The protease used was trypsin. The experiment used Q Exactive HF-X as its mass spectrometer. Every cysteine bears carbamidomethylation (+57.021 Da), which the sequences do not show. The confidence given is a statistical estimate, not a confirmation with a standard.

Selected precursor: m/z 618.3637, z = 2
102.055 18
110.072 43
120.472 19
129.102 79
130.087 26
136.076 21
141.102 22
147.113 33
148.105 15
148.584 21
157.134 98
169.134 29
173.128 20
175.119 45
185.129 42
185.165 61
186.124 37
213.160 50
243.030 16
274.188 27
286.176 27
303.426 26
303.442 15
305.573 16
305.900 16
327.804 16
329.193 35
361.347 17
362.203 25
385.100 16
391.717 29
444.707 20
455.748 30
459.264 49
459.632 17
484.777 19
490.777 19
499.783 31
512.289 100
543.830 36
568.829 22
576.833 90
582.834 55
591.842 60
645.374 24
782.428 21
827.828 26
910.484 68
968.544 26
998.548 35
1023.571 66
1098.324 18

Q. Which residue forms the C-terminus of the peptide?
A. That is arginine (R).

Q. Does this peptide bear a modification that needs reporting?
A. None to report.

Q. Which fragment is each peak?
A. y1 (175.119), y2 (274.188), y5 (645.374), y6 (782.428), y6^2 (391.717), y8 (910.484), y8^2 (455.748), y9 (1023.571), y9^2 (512.289), y10^2 (568.829), b2 (213.160), a2 (185.165), E immonium (102.055), H immonium (110.072)

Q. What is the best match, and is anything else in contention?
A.
1. VILGAHNEKVR | 0.99

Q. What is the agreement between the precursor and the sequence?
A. The computed m/z is 618.3646; the error is therefore -1.4 ppm.